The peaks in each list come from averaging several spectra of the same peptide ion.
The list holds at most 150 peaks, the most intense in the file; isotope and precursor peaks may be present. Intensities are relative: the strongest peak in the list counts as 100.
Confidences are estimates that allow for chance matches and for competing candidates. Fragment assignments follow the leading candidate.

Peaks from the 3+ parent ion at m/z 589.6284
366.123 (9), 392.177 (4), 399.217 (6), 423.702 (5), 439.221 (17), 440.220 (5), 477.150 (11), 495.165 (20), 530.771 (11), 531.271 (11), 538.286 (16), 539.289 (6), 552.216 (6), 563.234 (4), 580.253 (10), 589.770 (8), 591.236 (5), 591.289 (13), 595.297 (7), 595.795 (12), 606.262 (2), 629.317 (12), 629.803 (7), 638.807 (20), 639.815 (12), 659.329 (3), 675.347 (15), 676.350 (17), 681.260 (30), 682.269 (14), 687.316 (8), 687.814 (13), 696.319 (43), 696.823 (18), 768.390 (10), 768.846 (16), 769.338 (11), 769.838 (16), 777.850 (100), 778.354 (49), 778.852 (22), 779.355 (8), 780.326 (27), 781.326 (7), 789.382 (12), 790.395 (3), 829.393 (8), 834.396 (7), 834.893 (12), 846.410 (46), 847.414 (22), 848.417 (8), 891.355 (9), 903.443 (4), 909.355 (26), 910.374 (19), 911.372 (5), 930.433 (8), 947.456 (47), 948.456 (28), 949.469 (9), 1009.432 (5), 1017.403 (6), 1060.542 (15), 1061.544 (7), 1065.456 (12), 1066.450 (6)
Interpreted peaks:
m/z 439.221: y3
m/z 538.286: y4
m/z 675.347: y5
m/z 789.382: y6
m/z 846.410: y7
m/z 423.702: y7++
m/z 947.456: y8
m/z 1060.542: y9
m/z 530.771: y9++
m/z 595.297: y10++
m/z 638.807: y11++
m/z 696.319: y12++
m/z 777.850: y13++
m/z 834.396: y14++
m/z 829.393: y7-NH3
m/z 930.433: y8-NH3
m/z 629.803: y11-H2O++
m/z 687.316: y12-H2O++
m/z 687.814: y12-NH3++
m/z 768.846: y13-H2O++
m/z 769.338: y13-NH3++
m/z 903.443: b8-H2O
m/z 366.123: internal-YDS
m/z 392.177: internal-IYD
m/z 495.165: internal-YDSE
m/z 440.220: y3 iso1
m/z 531.271: y9++ iso1
m/z 539.289: y4 iso1
m/z 696.823: y12++ iso1
m/z 769.838: y13-NH3++ iso1
m/z 778.354: y13++ iso1
m/z 778.852: y13++ iso2
m/z 779.355: y13++ iso3
m/z 790.395: y6 iso1
m/z 834.893: y14++ iso1
m/z 847.414: y7 iso1
m/z 848.417: y7 iso2
m/z 948.456: y8 iso1
m/z 949.469: y8 iso2
m/z 1061.544: y9 iso1
Sequence: VIYDSELTGNHVTYR
Estimated probability: 0.99
Elemental formula: C78H119N21O26
Matched intensity: 70%
Backbone bonds with an ion: 12 of 14
Stretches of unproven order: T13-R15

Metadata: Species: Zea mays. The peptide ions were fragmented by CID.